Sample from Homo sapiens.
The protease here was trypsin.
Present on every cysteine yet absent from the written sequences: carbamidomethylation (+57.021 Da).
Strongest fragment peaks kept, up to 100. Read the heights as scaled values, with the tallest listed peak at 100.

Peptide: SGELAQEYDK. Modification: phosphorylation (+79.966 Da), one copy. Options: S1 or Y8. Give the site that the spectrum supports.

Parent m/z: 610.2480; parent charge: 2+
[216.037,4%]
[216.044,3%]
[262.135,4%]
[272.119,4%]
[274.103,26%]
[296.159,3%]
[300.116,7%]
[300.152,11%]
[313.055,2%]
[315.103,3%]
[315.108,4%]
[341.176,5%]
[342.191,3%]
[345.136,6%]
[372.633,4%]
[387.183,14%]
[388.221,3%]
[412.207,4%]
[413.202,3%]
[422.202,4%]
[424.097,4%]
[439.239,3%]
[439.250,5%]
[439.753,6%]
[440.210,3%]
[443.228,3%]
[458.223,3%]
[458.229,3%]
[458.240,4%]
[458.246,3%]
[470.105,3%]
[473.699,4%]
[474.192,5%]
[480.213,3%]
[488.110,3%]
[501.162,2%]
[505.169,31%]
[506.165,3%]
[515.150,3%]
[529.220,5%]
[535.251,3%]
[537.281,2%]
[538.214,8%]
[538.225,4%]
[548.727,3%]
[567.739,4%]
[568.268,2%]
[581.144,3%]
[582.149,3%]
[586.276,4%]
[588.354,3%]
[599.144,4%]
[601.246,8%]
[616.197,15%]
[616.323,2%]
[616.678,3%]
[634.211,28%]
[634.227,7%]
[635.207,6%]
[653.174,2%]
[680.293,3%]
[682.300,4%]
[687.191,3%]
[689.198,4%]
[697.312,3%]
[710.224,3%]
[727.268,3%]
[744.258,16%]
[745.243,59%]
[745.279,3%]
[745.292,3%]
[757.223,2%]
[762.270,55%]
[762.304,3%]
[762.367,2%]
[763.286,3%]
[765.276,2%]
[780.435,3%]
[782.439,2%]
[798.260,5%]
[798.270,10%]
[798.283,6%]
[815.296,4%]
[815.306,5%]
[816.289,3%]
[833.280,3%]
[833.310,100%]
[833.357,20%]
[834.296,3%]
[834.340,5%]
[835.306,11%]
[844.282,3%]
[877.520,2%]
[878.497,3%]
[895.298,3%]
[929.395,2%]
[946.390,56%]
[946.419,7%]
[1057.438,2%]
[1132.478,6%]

Y8 carries the modification: SGELAQEY[Phospho]DK. Checked against y5 at 762.270, y6 at 833.310 and y7 at 946.390: Y8 fits, no fit for S1.

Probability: 99%
Fragment matches: immonium Y(ph) = 216.044; y2 = 262.135; b3 = 274.103; y5-H2O²⁺ = 372.633; b4 = 387.183; b5-H2O = 440.210; b5 = 458.223; y7²⁺ = 473.699; y3 = 505.169; y8-H2O²⁺ = 529.220; y8²⁺ = 538.225; b6-H2O = 568.268; b6 = 586.276; precursor-H2O²⁺ = 601.246; y4-H2O = 616.197; y4 = 634.211; b7-H2O = 697.312; y5-H2O = 744.258; y5-NH3 = 745.243; y5 = 762.270; y6-H2O = 815.296; y6-NH3 = 816.289; y6 = 833.310; y7 = 946.390; y8-H2O = 1057.438